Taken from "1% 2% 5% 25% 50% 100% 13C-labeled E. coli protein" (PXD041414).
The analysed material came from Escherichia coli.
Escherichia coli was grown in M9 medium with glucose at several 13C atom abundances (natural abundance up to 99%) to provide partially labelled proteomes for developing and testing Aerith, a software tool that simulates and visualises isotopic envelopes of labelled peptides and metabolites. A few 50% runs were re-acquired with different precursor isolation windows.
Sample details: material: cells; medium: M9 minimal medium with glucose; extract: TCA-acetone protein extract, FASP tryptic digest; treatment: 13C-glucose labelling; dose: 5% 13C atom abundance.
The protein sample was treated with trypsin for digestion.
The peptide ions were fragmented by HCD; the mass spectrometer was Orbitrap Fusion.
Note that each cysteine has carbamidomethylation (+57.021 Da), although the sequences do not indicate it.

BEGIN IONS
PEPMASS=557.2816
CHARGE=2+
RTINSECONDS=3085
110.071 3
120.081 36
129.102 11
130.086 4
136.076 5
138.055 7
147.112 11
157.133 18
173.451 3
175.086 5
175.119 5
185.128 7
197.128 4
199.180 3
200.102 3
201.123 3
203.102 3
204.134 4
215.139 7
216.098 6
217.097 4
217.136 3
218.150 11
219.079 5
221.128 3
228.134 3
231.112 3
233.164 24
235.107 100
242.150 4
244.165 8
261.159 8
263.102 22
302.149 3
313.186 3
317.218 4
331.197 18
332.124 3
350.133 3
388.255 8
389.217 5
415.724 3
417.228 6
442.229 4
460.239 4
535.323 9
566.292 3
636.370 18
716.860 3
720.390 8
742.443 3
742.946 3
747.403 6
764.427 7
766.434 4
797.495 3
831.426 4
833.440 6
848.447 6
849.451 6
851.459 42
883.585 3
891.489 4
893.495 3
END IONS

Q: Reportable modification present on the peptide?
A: None to report.

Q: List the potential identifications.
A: DFSQTFGLAK
Reliability: near certain

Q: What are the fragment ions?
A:
147.112 → y1
218.150 → y2
388.255 → y4
535.323 → y5
636.370 → y6
764.427 → y7
851.459 → y8
263.102 → b2
350.133 → b3
129.102 → y1-H2O
130.086 → y1-NH3
201.123 → y2-NH3
747.403 → y7-NH3
417.228 → y8-H2O(2+)
332.124 → b3-H2O
235.107 → a2
157.133 → internal LA-CO
185.128 → internal LA
216.098 → internal SQ
242.150 → internal GLA
389.217 → internal FGLA
120.081 → Imm-F

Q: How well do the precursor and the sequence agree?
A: Error in ppm: -1.4 (calculated m/z 557.2824).

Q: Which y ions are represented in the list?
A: y1, y2, y4, y5, y6, y7 and y8.